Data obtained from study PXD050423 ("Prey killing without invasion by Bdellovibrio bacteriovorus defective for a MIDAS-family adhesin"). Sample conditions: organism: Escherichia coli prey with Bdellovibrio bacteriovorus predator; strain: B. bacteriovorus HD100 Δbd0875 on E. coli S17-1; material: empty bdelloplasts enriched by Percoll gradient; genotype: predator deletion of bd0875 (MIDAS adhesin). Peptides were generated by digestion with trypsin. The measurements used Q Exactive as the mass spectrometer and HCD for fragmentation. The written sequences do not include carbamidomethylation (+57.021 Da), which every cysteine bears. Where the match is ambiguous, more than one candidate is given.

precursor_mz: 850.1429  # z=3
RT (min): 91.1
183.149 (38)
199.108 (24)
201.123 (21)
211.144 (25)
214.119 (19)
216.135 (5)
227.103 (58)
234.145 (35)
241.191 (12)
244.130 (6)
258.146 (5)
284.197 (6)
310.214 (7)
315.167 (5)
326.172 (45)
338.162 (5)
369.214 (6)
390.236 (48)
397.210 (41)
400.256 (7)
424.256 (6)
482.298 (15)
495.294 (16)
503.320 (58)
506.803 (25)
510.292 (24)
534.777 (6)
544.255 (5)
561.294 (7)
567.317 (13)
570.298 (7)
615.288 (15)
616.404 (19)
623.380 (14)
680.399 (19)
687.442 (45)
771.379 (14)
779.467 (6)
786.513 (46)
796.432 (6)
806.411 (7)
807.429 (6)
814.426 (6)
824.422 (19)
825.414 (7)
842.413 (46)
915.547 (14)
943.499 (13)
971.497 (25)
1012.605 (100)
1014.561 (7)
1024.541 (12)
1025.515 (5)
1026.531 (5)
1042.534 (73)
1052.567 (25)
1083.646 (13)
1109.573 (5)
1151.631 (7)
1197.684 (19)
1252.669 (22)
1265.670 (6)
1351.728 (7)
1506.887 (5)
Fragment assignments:
internal PI-CO: 183.15
internal PE-CO: 199.11
b2+: 201.12
internal PI: 211.14
internal VN: 214.12
y2-H2O+: 216.14
internal PE: 227.10
y2+: 234.15
internal GVS: 244.13
b3+: 258.15
internal VAI: 284.20
internal PIV: 310.21
b4+: 315.17
internal PEV: 326.17
y4+: 390.24
internal APEV: 397.21
internal PIVN: 424.26
internal PIVNA: 495.29
y5+: 503.32
y10++: 506.80
internal PEVAI: 510.29
b12-H2O++: 561.29
b12++: 570.30
y6+: 616.40
internal PEVAIL: 623.38
y7+: 687.44
y8+: 786.51
a9+: 796.43
b9-H2O+: 806.41
b9+: 824.42
y9+: 915.55
a10+: 943.50
b10+: 971.50
y10+: 1012.61
b21-H2O++: 1014.56
b11+: 1042.53
y21-NH3++: 1052.57
y11+: 1083.65
y12+: 1197.68
b13+: 1252.67
b14+: 1351.73
y15+: 1506.89
Peptide candidates:
1. SIGGLGTTHFAPIVNAPEVAILGVSK 0.99
Chemical formula: C116H190N30O34
Monoisotopic mass: 2547.4061 Da
Intensity explained: 81%
Precursor neutral mass: 2547.407 Da